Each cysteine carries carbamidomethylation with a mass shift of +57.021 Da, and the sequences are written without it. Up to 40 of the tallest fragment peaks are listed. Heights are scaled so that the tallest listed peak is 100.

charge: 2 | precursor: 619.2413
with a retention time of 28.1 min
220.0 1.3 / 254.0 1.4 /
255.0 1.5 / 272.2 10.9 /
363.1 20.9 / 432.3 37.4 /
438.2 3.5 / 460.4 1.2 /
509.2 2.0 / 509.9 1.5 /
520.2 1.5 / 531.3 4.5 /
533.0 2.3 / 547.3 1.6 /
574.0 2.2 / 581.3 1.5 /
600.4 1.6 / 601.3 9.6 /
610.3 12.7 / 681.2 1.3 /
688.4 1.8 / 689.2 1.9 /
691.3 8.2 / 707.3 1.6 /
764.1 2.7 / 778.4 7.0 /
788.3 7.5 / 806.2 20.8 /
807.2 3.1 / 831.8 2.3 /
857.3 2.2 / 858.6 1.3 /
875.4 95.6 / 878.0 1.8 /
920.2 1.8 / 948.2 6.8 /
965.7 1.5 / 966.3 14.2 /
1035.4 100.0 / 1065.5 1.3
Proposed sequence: SDCPSCVCPR
Posterior probability: 0.99
Theoretical neutral mass: 1236.4686 Da
Matched intensity: 89%
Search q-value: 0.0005
Observed mass: 1236.468 Da
Peptide ends: one end was not made by the enzyme
Order taken from the database: S1-D2, P9-R10
Ions assigned: 272.2 y2; 363.1 b3; 432.3 y3; 438.2 y7^2+; 509.2 y8-18^2+; 531.3 y4; 610.3 parent-18^2+; 689.2 b6-18; 691.3 y5; 778.4 y6; 788.3 b7-18; 806.2 b7; 807.2 b7 isotope; 857.3 y7-18; 875.4 y7; 948.2 b8-18; 966.3 b8; 1035.4 y8

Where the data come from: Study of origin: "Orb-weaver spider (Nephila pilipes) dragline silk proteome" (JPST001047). Organism of origin: Nephila pilipes. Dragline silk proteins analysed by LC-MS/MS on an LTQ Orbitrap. Sample conditions: material: dragline silk. Digestion protease: trypsin. Spectra were acquired on LTQ Orbitrap. Fragment m/z values are accurate only to about 0.5.